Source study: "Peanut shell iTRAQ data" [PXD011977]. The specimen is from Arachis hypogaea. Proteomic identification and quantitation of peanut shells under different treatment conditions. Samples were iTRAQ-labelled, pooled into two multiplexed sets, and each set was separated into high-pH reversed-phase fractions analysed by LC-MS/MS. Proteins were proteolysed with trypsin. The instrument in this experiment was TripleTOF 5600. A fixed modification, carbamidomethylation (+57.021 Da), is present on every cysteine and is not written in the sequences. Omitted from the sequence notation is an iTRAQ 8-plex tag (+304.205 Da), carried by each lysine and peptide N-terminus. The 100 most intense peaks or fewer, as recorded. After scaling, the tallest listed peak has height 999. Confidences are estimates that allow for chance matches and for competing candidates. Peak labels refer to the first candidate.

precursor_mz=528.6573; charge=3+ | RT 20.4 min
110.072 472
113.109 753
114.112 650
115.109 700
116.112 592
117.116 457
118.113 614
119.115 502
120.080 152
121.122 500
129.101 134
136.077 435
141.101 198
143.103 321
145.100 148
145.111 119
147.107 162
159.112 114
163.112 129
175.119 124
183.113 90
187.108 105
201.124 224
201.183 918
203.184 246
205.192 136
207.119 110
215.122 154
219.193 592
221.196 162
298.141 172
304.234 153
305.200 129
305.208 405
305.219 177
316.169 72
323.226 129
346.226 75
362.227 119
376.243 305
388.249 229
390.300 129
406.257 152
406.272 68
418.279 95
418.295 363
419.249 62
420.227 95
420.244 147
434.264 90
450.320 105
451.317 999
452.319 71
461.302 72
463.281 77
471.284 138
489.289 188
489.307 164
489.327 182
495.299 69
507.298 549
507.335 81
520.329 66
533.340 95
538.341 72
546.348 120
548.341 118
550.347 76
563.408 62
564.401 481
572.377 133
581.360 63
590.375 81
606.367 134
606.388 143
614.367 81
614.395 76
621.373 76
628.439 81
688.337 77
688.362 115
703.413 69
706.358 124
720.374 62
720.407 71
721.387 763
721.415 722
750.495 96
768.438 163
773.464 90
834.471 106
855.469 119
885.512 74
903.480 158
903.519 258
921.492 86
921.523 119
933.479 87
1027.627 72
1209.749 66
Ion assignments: y1 = 451.317, y2 = 564.401, y4 = 750.495, b1 = 406.257, b2 = 507.298, b3 = 606.367, b4 = 721.415, b5 = 834.471, b6 = 921.523, y8-17(2+) = 581.360, b2-18 = 489.289, b6-18 = 903.519, whole tag = 305.208, tag reporter = 113.109, tag reporter = 114.112, tag reporter = 115.109, tag reporter = 116.112, tag reporter = 117.116, tag reporter = 118.113, tag reporter = 119.115, tag reporter = 121.122, y1 13C = 452.319
Rank 1: TTVDISVLK, medium or TTVDISVIK, very low
Precursor neutral mass: 1582.950 Da